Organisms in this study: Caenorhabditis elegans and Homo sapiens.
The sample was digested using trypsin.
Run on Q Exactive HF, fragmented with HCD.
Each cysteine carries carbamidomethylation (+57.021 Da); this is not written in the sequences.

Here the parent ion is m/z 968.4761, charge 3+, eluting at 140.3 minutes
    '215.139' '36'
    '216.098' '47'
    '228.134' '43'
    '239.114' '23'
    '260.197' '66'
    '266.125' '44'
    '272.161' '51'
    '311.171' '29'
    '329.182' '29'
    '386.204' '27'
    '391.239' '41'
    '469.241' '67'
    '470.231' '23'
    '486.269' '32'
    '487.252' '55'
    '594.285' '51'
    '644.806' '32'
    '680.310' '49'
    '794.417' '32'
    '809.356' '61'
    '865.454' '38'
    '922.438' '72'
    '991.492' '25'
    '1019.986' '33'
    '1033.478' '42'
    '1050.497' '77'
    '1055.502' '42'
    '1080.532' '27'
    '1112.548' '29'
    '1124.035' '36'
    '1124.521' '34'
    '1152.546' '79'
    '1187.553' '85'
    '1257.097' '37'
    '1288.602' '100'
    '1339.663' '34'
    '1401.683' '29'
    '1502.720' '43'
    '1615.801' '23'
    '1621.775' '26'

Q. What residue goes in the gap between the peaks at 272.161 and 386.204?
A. Measured gap 114.043 versus residue mass 114.043: a match to asparagine (N).

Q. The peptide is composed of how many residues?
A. It contains 26 residues.

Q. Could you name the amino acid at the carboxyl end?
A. Lysine, i.e. K.

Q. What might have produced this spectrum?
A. SALNTIGHASQTTGYITHQIECEMLK (confidence 99%)

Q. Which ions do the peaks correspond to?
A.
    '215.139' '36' [internal TI]
    '216.098' '47' [internal NT]
    '228.134' '43' [internal LN]
    '239.114' '23' [internal TH]
    '260.197' '66' [y_2]
    '266.125' '44' [internal HQ]
    '272.161' '51' [b_3]
    '311.171' '29' [internal LNT-H2O]
    '329.182' '29' [internal LNT]
    '386.204' '27' [b_4]
    '391.239' '41' [y_3]
    '469.241' '67' [b_5-H2O]
    '470.231' '23' [b_5-NH3]
    '486.269' '32' [?]
    '487.252' '55' [b_5]
    '594.285' '51' [y_9^2+]
    '644.806' '32' [y_10^2+]
    '680.310' '49' [y_5]
    '794.417' '32' [b_8]
    '809.356' '61' [y_6]
    '865.454' '38' [b_9]
    '922.438' '72' [y_7]
    '991.492' '25' [b_19^2+]
    '1019.986' '33' [y_17^2+]
    '1033.478' '42' [y_8-NH3]
    '1050.497' '77' [y_8]
    '1055.502' '42' [y_18^2+]
    '1080.532' '27' [?]
    '1112.548' '29' [b_21^2+]
    '1124.035' '36' [y_19^2+]
    '1124.521' '34' [?]
    '1152.546' '79' [y_20^2+]
    '1187.553' '85' [y_9]
    '1257.097' '37' [b_23^2+]
    '1288.602' '100' [y_10]
    '1339.663' '34' [b_14]
    '1401.683' '29' [y_11]
    '1502.720' '43' [b_15]
    '1615.801' '23' [b_16]
    '1621.775' '26' [y_13]

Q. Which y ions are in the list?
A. y2, y3, y5, y6, y7, y8, y9, y10, y11, y13, y17, y18, y19 and y20.

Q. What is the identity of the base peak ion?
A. m/z 1288.602 is y_10: the last 10 residues (THQIECEMLK), charge 1+.

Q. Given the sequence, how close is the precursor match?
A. The theoretical m/z is 968.4724, which gives an error of +3.8 ppm.